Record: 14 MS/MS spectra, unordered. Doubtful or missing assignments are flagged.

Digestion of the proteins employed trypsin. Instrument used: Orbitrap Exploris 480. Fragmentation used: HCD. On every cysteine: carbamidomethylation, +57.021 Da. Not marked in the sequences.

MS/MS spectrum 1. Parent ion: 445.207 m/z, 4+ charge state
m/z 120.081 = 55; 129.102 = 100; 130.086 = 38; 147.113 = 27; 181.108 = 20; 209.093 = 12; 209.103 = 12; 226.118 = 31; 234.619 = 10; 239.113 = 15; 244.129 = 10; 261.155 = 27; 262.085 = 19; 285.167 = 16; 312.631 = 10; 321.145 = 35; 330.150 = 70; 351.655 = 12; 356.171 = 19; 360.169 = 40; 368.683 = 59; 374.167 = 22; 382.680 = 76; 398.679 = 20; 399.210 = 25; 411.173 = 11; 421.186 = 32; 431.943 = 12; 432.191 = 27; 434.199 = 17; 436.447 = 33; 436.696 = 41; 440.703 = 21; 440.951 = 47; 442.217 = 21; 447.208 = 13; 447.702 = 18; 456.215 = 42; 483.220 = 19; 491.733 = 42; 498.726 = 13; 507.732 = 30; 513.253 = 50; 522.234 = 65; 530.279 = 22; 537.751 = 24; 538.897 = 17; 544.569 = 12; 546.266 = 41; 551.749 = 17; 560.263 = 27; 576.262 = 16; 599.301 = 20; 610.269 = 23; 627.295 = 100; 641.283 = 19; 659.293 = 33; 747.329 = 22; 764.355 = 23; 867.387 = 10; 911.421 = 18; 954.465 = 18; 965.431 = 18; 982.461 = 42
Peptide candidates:
1. RQNNNHFAHHTCNK - 0.99
Monoisotopic mass: 1776.7975 Da
Residues the ladder does not order: R1-Q2
Assigned peaks:
120.081 → imm(F)
129.102 → y1-H2O
130.086 → y1-NH3
147.113 → y1
181.108 → internal-AH-CO
209.103 → internal-AH
239.113 → internal-HT
244.129 → y2-NH3
261.155 → y2
262.085 → internal-TC
285.167 → b2
321.145 → y5-H2O++
330.150 → y5++
356.171 → internal-HFA
374.167 → b6-NH3++
382.680 → b6++
398.679 → y6++
399.210 → b3
421.186 → y3
434.199 → y7++
440.703 → prec-H2O++++
440.951 → prec-NH3++++
447.208 → b7-H2O++
447.702 → b7-NH3++
456.215 → b7++
483.220 → b8-NH3++
491.733 → b8++
498.726 → y8-H2O++
507.732 → y8++
513.253 → b4
522.234 → y4
544.569 → b13+++
551.749 → b9-NH3++
560.263 → b9++
576.262 → y9++
599.301 → a5
610.269 → b5-NH3
627.295 → b5
641.283 → y5-H2O
659.293 → y5
747.329 → y12++
764.355 → b6
867.387 → y7
911.421 → b7
954.465 → a8
965.431 → b8-NH3
982.461 → b8

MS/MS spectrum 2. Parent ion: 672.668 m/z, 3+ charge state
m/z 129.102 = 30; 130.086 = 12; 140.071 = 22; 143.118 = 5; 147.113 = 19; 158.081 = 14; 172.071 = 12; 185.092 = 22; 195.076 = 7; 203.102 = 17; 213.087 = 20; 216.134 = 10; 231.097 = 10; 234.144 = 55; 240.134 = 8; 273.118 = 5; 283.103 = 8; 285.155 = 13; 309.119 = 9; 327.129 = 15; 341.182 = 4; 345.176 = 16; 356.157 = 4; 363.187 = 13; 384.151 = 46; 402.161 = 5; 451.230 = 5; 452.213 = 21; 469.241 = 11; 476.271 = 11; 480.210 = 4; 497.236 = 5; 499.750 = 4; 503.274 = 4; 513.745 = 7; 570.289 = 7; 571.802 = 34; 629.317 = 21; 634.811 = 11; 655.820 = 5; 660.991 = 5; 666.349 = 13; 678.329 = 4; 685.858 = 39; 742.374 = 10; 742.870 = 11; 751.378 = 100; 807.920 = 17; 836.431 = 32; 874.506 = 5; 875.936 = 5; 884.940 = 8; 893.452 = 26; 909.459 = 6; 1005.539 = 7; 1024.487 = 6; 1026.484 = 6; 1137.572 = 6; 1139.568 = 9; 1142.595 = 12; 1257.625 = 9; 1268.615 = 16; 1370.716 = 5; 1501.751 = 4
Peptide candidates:
1. ETNGIMLDHMREIIESK - 0.99
Monoisotopic mass: 2014.9816 Da
Residues the ladder does not order: E1-T2, R11-I13
Assigned peaks:
129.102 → y1-H2O
130.086 → y1-NH3
147.113 → y1
172.071 → internal-NG
203.102 → a2
213.087 → b2-H2O
216.134 → y2-H2O
231.097 → b2
234.144 → y2
273.118 → internal-TNG
285.155 → internal-NGI
327.129 → b3-H2O
345.176 → y3-H2O
363.187 → y3
384.151 → b4-H2O
402.161 → b4
476.271 → y4
497.236 → b5-H2O
503.274 → y8++
571.802 → y9++
629.317 → y10++
685.858 → y11++
742.374 → y12-H2O++
742.870 → y12-NH3++
751.378 → y12++
807.920 → y13++
836.431 → y14++
874.506 → y7
884.940 → y15-NH3++
893.452 → y15++
1005.539 → y8
1142.595 → y9
1257.625 → y10
1370.716 → y11
1501.751 → y12

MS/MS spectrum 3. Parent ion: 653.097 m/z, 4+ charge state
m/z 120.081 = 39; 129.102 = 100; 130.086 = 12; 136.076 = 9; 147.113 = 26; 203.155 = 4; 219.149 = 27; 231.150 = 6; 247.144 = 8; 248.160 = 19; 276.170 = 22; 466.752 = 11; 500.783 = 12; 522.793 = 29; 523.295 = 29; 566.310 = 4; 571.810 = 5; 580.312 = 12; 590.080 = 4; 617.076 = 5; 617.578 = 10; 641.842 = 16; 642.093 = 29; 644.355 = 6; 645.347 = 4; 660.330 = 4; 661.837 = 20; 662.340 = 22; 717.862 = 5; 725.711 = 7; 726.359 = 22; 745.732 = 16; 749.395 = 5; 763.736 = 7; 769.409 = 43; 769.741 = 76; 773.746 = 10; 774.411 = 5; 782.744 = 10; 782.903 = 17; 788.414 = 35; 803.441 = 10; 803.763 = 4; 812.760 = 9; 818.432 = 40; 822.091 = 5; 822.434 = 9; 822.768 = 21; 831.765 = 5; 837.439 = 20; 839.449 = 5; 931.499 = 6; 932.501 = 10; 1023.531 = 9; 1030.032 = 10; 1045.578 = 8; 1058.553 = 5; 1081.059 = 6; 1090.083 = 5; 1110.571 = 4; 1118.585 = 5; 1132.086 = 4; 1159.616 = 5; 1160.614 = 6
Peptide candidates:
1. VFASRK[GG]ELLEYDLQQREAATK - 0.99
Monoisotopic mass: 2608.3609 Da
Residues the ladder does not order: A3-K6, Q14-E17
Assigned peaks:
120.081 → imm(F)
129.102 → y1-H2O
130.086 → y1-NH3
136.076 → imm(Y)
147.113 → y1
219.149 → a2
247.144 → b2
248.160 → y2
466.752 → b7++
522.793 → y9++
523.295 → b8++
580.312 → y10++
644.355 → b10++
661.837 → y11++
662.340 → y11++ isotope
726.359 → y12++
782.903 → y13++
788.414 → y19+++
803.441 → b6
837.439 → y20+++
839.449 → y14++
931.499 → y8
932.501 → b7
1045.578 → b8
1110.571 → b17++
1159.616 → y10
1160.614 → y10 isotope

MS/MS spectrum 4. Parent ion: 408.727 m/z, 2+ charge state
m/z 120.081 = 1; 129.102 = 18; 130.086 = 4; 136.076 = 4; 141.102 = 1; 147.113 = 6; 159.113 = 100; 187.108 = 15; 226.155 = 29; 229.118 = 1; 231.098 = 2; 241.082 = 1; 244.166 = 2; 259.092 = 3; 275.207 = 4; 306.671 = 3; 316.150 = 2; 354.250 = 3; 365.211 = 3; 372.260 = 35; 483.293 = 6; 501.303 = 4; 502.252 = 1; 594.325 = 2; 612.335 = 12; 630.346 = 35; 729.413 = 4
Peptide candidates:
1. SDIEKPK - 0.90
Monoisotopic mass: 815.4389 Da
Residues the ladder does not order: D2-I3
Assigned peaks:
129.102 → y1-H2O
130.086 → y1-NH3
147.113 → y1
226.155 → y2-H2O
244.166 → y2
316.150 → b3
354.250 → y3-H2O
365.211 → y6++
372.260 → y3
483.293 → y4-H2O
501.303 → y4
729.413 → y6

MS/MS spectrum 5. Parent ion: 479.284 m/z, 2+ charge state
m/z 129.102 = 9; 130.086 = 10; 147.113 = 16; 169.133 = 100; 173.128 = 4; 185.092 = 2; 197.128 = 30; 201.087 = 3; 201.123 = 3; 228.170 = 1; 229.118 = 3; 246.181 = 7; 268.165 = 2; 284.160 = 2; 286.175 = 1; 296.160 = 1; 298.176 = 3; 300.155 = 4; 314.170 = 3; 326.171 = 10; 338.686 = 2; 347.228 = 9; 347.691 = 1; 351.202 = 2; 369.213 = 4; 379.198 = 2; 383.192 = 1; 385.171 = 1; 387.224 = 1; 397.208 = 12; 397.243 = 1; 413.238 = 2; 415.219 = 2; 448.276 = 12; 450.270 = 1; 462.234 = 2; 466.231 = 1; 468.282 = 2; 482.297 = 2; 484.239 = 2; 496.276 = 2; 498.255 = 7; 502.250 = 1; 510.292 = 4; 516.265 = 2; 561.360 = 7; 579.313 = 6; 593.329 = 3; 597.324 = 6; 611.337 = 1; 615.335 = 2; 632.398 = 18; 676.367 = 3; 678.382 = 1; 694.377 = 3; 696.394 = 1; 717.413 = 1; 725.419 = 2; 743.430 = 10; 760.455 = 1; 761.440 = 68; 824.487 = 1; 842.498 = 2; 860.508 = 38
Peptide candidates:
1. AITEPVTVK - 0.90
Monoisotopic mass: 956.5542 Da
Residues the ladder does not order: A1-I2, P5-V6
Assigned peaks:
129.102 → y1-H2O
130.086 → y1-NH3
147.113 → y1
228.170 → y2-H2O
246.181 → y2
268.165 → b3-H2O
286.175 → b3
347.228 → y3
387.224 → y7++
397.208 → b4-H2O
415.219 → b4
593.329 → b6-H2O
611.337 → b6
694.377 → b7-H2O

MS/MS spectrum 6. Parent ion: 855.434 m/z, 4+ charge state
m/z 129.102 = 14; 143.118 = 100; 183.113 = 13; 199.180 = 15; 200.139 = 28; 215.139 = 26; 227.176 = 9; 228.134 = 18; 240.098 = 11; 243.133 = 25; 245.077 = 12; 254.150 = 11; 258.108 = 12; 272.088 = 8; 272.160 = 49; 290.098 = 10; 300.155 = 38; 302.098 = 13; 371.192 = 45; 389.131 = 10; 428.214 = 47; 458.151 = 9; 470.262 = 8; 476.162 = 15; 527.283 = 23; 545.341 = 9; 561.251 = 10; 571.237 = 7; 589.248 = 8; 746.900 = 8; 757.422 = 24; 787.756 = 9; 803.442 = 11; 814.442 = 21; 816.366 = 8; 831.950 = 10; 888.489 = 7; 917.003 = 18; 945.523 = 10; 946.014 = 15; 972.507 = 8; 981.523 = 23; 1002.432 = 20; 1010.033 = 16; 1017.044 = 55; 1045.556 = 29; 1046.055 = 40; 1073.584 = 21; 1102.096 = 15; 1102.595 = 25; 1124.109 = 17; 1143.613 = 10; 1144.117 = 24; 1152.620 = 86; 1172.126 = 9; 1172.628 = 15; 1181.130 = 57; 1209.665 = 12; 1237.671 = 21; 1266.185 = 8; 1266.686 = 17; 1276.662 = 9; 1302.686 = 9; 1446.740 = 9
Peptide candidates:
1. LEQVSSDEGIGTLAENLLEALREHPDVNK[GG]K - 0.90
Monoisotopic mass: 3417.7376 Da
Residues the ladder does not order: L1-E2, S5-E8, E15-N16, L18-H24, P25-K30
Assigned peaks:
129.102 → y1-H2O
215.139 → a2
228.134 → internal-GIG
243.133 → b2
254.150 → internal-IGT-H2O
272.088 → internal-SSD-H2O
272.160 → internal-IGT
290.098 → internal-SSD
300.155 → internal-EGI
302.098 → internal-DEG
371.192 → b3
389.131 → internal-SDEG
428.214 → internal-LAEN
470.262 → b4
787.756 → y20+++
814.442 → y6
831.950 → y13++
888.489 → y14++
1010.033 → y16++
1045.556 → y17++
1046.055 → y17++ isotope
1102.096 → y18++
1102.595 → y18++ isotope
1143.613 → y19-H2O++
1144.117 → y19-NH3++
1152.620 → y19++
1172.126 → y20-H2O++
1172.628 → y20-NH3++
1181.130 → y20++
1237.671 → y21++
1266.185 → y22++
1266.686 → y22++ isotope

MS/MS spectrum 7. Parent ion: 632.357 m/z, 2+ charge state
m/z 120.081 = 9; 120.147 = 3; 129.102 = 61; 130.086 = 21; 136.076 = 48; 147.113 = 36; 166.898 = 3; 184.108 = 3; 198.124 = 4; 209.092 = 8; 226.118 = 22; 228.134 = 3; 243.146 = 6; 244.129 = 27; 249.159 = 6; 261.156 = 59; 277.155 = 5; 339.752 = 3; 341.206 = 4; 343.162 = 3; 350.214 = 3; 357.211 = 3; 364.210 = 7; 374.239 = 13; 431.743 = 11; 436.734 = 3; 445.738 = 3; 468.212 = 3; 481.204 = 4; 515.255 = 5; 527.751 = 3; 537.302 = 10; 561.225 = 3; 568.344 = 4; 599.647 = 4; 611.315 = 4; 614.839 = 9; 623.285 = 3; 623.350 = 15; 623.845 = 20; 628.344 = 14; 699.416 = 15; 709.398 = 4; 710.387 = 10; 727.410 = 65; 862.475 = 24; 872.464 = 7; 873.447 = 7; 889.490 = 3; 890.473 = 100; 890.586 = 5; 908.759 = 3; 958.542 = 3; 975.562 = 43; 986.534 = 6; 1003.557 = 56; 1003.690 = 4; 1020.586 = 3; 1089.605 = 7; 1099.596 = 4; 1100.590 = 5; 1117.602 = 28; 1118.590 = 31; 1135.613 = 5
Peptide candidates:
1. QTRELVYINK - 0.95
Monoisotopic mass: 1262.6983 Da
Residues the ladder does not order: Q1-E4
Assigned peaks:
129.102 → y1-H2O
130.086 → y1-NH3
136.076 → imm(Y)
147.113 → y1
228.134 → internal-IN
243.146 → y2-H2O
244.129 → y2-NH3
249.159 → internal-YI-CO
261.156 → y2
277.155 → internal-YI
357.211 → y3-NH3
364.210 → b6++
374.239 → y3
436.734 → b7-H2O++
445.738 → b7++
515.255 → b4
537.302 → y4
611.315 → b5-NH3
623.350 → prec-H2O++
623.845 → prec-NH3++
628.344 → b5
699.416 → a6
709.398 → b6-H2O
710.387 → b6-NH3
727.410 → b6
862.475 → a7
872.464 → b7-H2O
873.447 → b7-NH3
890.473 → b7
975.562 → a8
986.534 → b8-NH3
1003.557 → b8
1089.605 → a9
1099.596 → b9-H2O
1117.602 → b9

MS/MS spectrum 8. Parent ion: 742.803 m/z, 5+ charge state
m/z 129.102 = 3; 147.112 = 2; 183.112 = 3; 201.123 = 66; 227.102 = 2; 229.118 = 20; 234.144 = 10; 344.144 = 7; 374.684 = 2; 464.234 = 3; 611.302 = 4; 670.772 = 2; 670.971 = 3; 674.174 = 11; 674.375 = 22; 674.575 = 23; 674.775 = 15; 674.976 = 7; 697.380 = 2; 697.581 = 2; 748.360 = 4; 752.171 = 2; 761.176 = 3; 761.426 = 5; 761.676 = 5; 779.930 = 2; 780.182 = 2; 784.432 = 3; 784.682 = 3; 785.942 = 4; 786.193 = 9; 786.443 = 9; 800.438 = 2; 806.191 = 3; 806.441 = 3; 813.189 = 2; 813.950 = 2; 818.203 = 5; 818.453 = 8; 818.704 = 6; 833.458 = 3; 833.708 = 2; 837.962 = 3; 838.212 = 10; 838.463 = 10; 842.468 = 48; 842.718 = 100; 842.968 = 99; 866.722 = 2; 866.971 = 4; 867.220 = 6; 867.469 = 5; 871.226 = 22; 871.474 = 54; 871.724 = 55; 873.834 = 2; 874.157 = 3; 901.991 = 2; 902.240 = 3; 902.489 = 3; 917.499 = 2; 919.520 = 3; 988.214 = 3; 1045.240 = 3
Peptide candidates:
1. DLDPEVFQRLVITARSIAIMRPNNLVHFTESK - 0.90
Monoisotopic mass: 3708.9774 Da
Residues the ladder does not order: D1-L2, P4-N24, L25-V26, T29-E30
Assigned peaks:
129.102 → y1-H2O
147.112 → y1
201.123 → a2
229.118 → b2
234.144 → y2
344.144 → b3
374.684 → y6++
464.234 → y4
611.302 → y5
674.174 → y29^5
674.375 → y29^5 isotope
674.575 → y29^5 2nd isotope
674.775 → y29^5 3rd isotope
748.360 → y6
917.499 → b24+++
988.214 → b26+++

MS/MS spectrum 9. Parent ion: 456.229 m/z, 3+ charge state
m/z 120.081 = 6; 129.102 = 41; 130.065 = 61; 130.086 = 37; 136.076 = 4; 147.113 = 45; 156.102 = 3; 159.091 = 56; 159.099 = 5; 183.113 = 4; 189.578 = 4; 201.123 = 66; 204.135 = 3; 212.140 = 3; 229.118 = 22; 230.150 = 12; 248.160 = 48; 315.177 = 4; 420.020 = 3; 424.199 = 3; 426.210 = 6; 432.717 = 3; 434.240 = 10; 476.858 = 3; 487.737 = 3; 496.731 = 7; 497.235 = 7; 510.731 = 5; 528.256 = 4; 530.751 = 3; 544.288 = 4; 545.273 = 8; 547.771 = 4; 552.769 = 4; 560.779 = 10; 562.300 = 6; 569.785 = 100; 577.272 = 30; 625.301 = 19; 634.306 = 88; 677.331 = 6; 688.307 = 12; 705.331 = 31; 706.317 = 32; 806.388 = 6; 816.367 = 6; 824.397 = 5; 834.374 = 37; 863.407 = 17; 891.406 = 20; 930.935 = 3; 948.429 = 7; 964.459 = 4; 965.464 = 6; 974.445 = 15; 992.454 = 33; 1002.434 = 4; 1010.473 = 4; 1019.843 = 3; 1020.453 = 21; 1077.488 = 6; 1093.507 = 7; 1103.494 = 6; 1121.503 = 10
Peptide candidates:
1. VEGTRFDQWTK - 0.99
Monoisotopic mass: 1365.6677 Da
Residues the ladder does not order: G3-R5
Assigned peaks:
120.081 → imm(F)
129.102 → y1-H2O
130.086 → y1-NH3
147.113 → y1
159.091 → imm(W)
201.123 → a2
229.118 → b2
230.150 → y2-H2O
248.160 → y2
315.177 → internal-GTR
434.240 → y3
544.288 → y4-H2O
545.273 → y4-NH3
560.779 → y9-H2O++
562.300 → y4
569.785 → y9++
625.301 → y10-H2O++
634.306 → y10++
677.331 → y5
806.388 → y6-H2O
824.397 → y6

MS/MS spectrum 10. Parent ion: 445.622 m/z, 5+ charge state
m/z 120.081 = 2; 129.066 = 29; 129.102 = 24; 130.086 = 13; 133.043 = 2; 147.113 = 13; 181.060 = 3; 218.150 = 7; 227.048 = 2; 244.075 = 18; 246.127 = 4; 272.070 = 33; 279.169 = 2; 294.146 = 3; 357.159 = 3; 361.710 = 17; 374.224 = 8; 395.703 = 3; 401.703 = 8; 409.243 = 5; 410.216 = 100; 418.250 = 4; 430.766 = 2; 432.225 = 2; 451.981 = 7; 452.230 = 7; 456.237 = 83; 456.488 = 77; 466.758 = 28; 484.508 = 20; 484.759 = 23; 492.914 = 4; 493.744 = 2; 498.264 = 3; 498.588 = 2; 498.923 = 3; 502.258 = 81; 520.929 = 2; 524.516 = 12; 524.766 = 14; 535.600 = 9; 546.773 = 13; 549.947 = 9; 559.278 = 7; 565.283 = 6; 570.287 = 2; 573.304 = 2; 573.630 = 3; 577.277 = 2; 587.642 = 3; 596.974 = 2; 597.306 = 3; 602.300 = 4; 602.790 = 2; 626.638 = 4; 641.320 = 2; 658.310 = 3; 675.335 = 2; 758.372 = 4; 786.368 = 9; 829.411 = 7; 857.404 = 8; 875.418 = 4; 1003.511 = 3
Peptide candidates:
1. QCVPFRRYNGGVGRCAQAK - 0.85
2. something unlisted - 0.15
Monoisotopic mass: 2223.0902 Da
Residues the ladder does not order: Q1-Y8, G10-V12, G13-R14, C15-Q17
Assigned peaks:
120.081 → imm(F)
129.102 → y1-H2O
130.086 → y1-NH3
133.043 → imm(C(cam))
147.113 → y1
218.150 → y2
272.070 → b2-NH3
357.159 → internal-CVP
395.703 → y7++
493.744 → y10-NH3++
502.258 → y10++
549.947 → b14+++
559.278 → y11++
577.277 → y5
602.300 → b9-H2O++
602.790 → b9-NH3++
1003.511 → y10

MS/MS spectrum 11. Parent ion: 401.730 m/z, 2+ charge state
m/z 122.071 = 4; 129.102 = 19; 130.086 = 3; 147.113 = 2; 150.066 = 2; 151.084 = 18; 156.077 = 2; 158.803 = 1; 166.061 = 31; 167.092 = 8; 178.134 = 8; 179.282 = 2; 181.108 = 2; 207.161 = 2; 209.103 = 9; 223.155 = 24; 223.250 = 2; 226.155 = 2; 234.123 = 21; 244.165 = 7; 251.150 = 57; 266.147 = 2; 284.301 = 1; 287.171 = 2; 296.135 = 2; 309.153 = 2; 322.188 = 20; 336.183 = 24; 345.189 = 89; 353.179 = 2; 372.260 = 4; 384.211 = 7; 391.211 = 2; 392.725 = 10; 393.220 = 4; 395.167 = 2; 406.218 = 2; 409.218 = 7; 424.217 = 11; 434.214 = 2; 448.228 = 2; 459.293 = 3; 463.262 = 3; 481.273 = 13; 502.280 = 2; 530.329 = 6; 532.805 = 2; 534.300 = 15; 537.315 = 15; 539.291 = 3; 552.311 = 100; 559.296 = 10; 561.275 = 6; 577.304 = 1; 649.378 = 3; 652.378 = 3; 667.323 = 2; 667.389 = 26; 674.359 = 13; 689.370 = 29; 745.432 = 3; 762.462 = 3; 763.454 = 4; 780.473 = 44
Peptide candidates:
1. KPPSAFR - 0.40
2. something unlisted - 0.60
Assigned peaks:
226.155 → b2
322.188 → y2
392.725 → prec-H2O++
393.220 → y3
463.262 → b5-H2O
481.273 → b5
559.296 → y5-H2O
577.304 → y5
674.359 → y6

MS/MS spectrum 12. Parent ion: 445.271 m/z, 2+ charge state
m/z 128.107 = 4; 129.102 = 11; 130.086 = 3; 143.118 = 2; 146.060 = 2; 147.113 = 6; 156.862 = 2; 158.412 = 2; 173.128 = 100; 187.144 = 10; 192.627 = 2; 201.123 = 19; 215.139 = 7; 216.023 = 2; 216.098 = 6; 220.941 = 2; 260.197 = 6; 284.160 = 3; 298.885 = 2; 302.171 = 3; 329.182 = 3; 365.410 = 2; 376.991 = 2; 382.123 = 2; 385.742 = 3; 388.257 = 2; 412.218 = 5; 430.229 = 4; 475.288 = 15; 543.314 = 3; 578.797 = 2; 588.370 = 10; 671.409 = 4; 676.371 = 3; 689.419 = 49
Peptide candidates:
1. VTTEAKLK - 0.50
2. something unlisted - 0.50
Assigned peaks:
129.102 → y1-H2O
130.086 → y1-NH3
147.113 → y1
173.128 → a2
201.123 → b2
260.197 → y2
284.160 → b3-H2O
302.171 → b3
329.182 → internal-EAK
430.229 → internal-TEAK
588.370 → y5
671.409 → y6-H2O
689.419 → y6

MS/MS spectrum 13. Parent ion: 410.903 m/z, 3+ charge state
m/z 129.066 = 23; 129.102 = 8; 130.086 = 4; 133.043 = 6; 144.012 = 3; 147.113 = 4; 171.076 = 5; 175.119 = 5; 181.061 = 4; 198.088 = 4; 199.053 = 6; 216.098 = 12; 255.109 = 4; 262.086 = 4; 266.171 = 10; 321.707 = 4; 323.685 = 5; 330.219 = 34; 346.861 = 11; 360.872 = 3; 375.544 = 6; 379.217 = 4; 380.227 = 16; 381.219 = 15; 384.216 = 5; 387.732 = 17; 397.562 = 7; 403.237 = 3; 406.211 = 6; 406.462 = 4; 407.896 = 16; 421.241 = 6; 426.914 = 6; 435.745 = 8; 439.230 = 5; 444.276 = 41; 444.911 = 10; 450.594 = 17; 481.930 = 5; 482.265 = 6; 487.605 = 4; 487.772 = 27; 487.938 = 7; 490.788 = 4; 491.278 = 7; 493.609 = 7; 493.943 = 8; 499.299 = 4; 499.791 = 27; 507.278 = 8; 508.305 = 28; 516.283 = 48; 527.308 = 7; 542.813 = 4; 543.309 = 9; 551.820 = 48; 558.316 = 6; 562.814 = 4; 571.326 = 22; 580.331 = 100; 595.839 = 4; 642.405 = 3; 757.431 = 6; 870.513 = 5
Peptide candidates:
1. AGSQKLWSVVR - 0.85
2. something unlisted - 0.15
Monoisotopic mass: 1229.6881 Da
Residues the ladder does not order: W7-V10
Assigned peaks:
129.066 → b2
175.119 → y1
198.088 → b3-H2O
216.098 → b3
323.685 → y5++
380.227 → y6++
444.276 → y7++
499.299 → y8-H2O++
499.791 → y8-NH3++
508.305 → y8++
542.813 → y9-H2O++
543.309 → y9-NH3++
551.820 → y9++
571.326 → y10-H2O++
580.331 → y10++
870.513 → y7-NH3

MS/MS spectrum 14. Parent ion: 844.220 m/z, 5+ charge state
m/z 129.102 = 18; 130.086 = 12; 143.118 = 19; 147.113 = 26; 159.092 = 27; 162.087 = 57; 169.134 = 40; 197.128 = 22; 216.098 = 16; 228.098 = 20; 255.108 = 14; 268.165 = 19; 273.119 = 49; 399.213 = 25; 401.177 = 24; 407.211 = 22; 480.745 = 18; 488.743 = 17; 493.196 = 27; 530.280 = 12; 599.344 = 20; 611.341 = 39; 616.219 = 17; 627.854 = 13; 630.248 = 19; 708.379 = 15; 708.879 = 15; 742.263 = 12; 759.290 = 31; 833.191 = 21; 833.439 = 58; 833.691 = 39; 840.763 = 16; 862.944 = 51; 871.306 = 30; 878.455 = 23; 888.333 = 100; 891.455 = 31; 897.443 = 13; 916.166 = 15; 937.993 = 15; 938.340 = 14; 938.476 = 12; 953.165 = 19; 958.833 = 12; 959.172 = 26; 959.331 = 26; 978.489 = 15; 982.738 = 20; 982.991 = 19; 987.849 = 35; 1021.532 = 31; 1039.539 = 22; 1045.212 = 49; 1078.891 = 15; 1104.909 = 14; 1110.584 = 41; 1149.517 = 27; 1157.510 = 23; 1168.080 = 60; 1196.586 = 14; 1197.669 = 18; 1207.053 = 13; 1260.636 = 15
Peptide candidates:
1. SQQNDEEPVATSQLLK[GG]PHTTSSPPDMSPFFLRQYVK - 0.60
2. something unlisted - 0.40
Assigned peaks:
129.102 → y1-H2O
130.086 → y1-NH3
147.113 → y1
216.098 → b2
599.344 → y9++
708.379 → y11++
708.879 → y11++ isotope
862.944 → y14++
1168.080 → y20++
1197.669 → y9